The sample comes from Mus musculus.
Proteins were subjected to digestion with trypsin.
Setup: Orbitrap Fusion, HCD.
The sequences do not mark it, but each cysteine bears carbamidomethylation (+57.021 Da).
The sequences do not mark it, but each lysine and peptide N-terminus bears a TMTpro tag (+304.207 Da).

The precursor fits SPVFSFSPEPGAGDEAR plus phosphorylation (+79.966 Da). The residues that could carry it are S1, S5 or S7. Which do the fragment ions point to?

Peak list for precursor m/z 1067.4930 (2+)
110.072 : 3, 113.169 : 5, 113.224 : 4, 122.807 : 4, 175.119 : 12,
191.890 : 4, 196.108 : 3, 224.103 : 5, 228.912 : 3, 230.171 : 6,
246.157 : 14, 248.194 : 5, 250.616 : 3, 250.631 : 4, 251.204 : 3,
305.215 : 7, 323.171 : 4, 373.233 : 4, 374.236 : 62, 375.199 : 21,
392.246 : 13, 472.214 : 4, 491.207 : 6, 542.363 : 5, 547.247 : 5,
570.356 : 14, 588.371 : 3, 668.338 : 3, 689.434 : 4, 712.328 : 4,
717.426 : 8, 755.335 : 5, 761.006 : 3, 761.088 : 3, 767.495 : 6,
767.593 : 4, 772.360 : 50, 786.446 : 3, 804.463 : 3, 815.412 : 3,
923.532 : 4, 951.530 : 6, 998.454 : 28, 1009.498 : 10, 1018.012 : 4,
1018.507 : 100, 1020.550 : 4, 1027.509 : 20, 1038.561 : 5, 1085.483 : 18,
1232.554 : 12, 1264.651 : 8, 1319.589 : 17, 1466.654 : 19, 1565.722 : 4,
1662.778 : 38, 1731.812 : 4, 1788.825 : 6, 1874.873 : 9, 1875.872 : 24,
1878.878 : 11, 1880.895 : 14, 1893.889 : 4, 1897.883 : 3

Putting the modification on S1 matches y13 at 1319.589, y14 at 1466.654 and y16 at 1662.778; putting it on S5 does not. The fragment evidence, y11 at 1085.483, y14 at 1466.654 and y16 at 1662.778, agrees with S1 but not with S7. S1 carries the modification: S(+79.97)PVFSFSPEPGAGDEAR.

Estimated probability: 99%
Explained peaks: 175.119 y1 | 246.157 y2 | 375.199 y3 | 547.247 y5 | 772.360 y8 | 998.454 y10 | 1085.483 y11 | 1232.554 y12 | 1319.589 y13 | 1466.654 y14 | 1565.722 y15 | 1662.778 y16 | 472.214 b1 | 668.338 b3 | 815.412 b4 | 755.335 y8-NH3 | 570.356 b3-H3PO4 | 717.426 b4-H3PO4 | 804.463 b5-H3PO4 | 951.530 b6-H3PO4 | 1038.561 b7-H3PO4 | 1264.651 b9-H3PO4 | 1018.507 p-H3PO4^2+ | 305.215 tag ion